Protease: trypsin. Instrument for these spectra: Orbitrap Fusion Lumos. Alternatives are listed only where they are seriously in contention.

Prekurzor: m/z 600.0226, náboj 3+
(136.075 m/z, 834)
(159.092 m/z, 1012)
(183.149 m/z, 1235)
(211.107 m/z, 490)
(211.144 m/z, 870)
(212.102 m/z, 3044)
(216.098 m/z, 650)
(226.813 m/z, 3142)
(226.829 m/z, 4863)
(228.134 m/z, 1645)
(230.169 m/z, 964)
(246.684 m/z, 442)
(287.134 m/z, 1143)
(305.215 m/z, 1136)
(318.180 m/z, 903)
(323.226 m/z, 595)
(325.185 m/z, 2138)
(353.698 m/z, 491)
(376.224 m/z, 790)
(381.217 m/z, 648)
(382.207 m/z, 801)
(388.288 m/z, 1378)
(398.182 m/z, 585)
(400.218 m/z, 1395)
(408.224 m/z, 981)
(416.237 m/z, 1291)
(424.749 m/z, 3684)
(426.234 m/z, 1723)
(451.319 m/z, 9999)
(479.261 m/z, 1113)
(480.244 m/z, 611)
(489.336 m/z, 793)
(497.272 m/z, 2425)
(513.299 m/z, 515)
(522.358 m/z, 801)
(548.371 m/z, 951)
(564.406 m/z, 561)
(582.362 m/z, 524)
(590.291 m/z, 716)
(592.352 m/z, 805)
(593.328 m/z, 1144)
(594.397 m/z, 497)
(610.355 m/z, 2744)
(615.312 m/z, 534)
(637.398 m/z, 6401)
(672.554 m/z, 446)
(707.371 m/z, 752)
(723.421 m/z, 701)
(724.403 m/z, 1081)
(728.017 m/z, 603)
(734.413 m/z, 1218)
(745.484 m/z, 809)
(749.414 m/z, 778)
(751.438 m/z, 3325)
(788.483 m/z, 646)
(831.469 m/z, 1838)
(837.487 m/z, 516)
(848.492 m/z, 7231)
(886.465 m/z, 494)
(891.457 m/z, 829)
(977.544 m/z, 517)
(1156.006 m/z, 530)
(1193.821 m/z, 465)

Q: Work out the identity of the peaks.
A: y(1) (451.32), y(2) (637.40), y(3) (751.44), y(3) 2+ (376.22), y(4) (848.49), y(4) 2+ (424.75), b(2) (228.13), b(3) (325.19), b(7) (724.40), b(8) (837.49), y(3)-NH3 (734.41), y(4)-NH3 (831.47), y(4)-NH3 2+ (416.24), b(2)-NH3 (211.11), b(7)-NH3 (707.37), PI-CO internal (183.15), PI internal (211.14), PN internal (212.10), NT internal (216.10), NTA internal (287.13), PNW internal (398.18), INTA internal (400.22), PINT internal (426.23), PINTA internal (497.27), PINTAL internal (610.36), imm(W) (159.09), cleaved tag (305.22)

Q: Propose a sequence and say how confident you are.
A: VQPINTALIPNWK[+304.2071]
Chance of being right: 0.99